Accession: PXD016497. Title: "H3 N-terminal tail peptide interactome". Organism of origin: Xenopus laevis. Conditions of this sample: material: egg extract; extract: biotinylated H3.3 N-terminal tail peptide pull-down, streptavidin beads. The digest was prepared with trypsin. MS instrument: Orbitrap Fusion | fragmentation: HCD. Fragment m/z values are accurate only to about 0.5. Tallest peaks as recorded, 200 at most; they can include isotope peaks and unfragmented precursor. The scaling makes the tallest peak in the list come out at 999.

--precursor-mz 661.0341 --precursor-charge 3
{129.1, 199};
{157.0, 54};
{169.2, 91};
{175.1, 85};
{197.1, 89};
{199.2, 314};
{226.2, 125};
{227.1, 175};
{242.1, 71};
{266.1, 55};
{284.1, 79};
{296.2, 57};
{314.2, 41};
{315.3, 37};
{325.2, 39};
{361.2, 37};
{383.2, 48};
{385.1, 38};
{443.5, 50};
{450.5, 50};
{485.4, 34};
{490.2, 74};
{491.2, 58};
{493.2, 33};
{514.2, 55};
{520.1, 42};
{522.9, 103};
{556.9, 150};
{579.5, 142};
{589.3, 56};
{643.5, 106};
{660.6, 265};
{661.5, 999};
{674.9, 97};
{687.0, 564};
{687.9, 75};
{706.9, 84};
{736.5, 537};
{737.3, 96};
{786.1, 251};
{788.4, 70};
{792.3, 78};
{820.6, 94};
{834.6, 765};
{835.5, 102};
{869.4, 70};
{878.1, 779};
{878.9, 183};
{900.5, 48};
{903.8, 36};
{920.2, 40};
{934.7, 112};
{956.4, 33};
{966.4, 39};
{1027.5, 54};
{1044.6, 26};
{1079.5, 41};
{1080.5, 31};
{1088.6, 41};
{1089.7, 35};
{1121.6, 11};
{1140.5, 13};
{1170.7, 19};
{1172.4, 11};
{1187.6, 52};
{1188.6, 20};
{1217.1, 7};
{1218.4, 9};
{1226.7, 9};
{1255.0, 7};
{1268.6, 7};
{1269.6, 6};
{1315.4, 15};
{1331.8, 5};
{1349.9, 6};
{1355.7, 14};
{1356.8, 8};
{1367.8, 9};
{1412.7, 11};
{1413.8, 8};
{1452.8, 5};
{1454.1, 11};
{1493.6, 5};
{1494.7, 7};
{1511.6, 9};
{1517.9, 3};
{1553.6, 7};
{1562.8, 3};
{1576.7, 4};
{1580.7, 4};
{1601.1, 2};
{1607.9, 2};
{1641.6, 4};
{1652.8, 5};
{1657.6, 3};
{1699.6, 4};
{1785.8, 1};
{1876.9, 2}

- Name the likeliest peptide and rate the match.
  LLSPVVSQISAPQSNRER
ID confidence: very strong, 99%

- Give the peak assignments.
  157.0 y1-H2O | 175.1 y1 | 199.2 a2 | 227.1 b2 | 296.2 b3-H2O | 314.2 b3 | 383.2 a4 | 522.9 y9^2 | 556.9 y15^3 | 579.5 y10^2 | 643.5 y11^2 | 687.0 y12^2 | 736.5 y13^2 | 786.1 y14^2 | 834.6 y15^2 | 878.1 y16^2 | 934.7 y17^2 | 1027.5 y9-NH3 | 1044.6 y9

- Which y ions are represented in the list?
  y1, y9, y10, y11, y12, y13, y14, y15, y16 and y17.

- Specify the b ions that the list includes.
  b2 and b3.

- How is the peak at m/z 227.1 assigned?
  You are looking at b2 at m/z 227.1, which corresponds to the first 2 residues (LL), charge 1+.

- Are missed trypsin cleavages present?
  1, namely after R16.